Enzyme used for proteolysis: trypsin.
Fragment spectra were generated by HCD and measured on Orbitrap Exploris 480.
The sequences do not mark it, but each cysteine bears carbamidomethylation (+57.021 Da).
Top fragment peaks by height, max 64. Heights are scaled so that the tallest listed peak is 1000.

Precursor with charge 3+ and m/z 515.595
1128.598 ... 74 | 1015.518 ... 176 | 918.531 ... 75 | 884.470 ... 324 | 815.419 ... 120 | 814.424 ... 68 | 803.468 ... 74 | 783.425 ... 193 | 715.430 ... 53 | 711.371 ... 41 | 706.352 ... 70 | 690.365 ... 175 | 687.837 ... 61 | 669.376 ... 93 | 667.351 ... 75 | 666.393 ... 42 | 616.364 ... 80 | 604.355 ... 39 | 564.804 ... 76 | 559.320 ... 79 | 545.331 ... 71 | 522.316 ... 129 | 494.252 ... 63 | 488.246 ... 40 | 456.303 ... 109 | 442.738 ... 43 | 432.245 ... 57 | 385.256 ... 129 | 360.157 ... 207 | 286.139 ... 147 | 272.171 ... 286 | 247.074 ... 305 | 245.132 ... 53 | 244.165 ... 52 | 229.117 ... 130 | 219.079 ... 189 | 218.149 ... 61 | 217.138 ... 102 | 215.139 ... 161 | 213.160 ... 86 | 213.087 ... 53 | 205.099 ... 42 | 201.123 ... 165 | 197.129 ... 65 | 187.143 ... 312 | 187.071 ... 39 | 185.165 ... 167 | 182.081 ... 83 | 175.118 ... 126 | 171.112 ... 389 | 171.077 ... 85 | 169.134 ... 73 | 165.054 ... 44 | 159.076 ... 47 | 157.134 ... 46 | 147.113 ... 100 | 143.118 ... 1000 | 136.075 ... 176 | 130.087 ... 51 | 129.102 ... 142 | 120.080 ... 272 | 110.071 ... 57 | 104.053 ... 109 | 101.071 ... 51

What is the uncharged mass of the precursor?
Multiplying (m/z − 1.00728) by 3 gives a neutral mass of 1543.763 Da.

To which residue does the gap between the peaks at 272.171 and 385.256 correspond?
That is a gap of 113.085, so it matches leucine or isoleucine (L/I) (residue mass 113.084).

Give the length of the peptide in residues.
Residues: 13.

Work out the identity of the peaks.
[(175.118, "y1"), (272.171, "y2"), (385.256, "y3"), (522.316, "y4"), (669.376, "y5"), (783.425, "y6"), (884.470, "y7"), (442.738, "y7²⁺"), (1015.518, "y8"), (1128.598, "y9"), (564.804, "y9²⁺"), (687.837, "y11²⁺"), (171.112, "b2"), (286.139, "b3"), (143.118, "a2"), (217.138, "int ML-CO"), (219.079, "int DM-CO"), (245.132, "int ML"), (247.074, "int DM"), (360.157, "int DML"), (104.053, "imm. M"), (110.071, "imm. H"), (120.080, "imm. F")]

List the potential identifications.
AVDMLMTNFHLPR (confident, 99%)
Likely co-fragmented peptide: AKTELDAVVALVDAK/3 at m/z 514.96, with y1 147.113, y2 218.149, y4 432.245, y5 545.331, y6 616.364, y7 715.430